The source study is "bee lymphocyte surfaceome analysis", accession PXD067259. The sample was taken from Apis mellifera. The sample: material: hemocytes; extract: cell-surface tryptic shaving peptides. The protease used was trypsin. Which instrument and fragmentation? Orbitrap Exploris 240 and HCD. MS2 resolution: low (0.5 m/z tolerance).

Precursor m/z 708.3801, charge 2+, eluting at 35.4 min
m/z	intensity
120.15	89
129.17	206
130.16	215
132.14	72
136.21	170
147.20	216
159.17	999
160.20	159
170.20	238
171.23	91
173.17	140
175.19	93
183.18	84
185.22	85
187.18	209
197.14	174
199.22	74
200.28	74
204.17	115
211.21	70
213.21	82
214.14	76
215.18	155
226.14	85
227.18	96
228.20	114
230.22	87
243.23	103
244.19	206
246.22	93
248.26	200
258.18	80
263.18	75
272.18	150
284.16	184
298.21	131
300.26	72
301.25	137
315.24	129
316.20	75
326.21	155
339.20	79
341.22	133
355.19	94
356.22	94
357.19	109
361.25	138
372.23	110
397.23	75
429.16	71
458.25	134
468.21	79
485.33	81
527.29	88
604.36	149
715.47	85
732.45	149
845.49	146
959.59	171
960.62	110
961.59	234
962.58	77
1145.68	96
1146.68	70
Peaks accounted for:
129.17  y1-H2O
130.16  y1-NH3
147.20  y1
228.20  y2-H2O
246.22  y2
298.21  b2-NH3
315.24  b2
361.25  y3
Putative peptide: WQTLIEANVDVK, probability 0.90
Error: +0.0 ppm; Explained intensity: 14%; Bonds covered: 4 of 11; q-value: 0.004; Protein's organism: Apis mellifera